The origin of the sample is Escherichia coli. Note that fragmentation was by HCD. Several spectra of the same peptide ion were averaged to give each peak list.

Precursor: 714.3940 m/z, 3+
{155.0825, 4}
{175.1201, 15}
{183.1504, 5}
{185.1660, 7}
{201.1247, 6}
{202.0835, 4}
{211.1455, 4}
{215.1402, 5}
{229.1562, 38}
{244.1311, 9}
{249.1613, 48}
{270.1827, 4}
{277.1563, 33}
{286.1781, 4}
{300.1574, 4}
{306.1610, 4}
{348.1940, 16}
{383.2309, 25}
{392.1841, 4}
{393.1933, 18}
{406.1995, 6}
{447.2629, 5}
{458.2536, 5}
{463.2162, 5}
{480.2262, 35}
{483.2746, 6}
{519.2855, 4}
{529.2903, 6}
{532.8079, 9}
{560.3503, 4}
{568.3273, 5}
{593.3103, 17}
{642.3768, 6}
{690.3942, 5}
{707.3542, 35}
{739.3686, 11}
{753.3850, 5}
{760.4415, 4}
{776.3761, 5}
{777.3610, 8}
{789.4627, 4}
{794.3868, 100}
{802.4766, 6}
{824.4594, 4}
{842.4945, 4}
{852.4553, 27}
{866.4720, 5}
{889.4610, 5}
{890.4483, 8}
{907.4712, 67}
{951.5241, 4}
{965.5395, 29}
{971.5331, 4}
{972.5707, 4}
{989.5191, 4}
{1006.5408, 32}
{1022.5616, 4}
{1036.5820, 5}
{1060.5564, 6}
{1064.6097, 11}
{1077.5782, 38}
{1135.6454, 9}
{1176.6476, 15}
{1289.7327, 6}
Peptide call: YLAVEYLLVAVLSNLSSMR [firm, 99%]
Mods: none | Formula: C98H161N23O28S | Share of listed intensity explained: 77% | Species: Escherichia coli
Peak annotations:
175.1201: y1
201.1247: internal-LS
202.0835: internal-SN
249.1613: a2
270.1827: internal-VAV
277.1563: b2
300.1574: internal-AVE
306.1610: y2
348.1940: b3
392.1841: internal-VEY
393.1933: y3
406.1995: internal-EYL
447.2629: b4
463.2162: internal-AVEY
480.2262: y4
519.2855: internal-EYLL
593.3103: y5
707.3542: y6
739.3686: b6
776.3761: y7-H2O
777.3610: y7-NH3
794.3868: y7
824.4594: a7
852.4553: b7
889.4610: y8-H2O
890.4483: y8-NH3
907.4712: y8
965.5395: b8
989.5191: y9-NH3
1006.5408: y9
1060.5564: y10-NH3
1064.6097: b9
1077.5782: y10
1135.6454: b10
1176.6476: y11
1289.7327: y12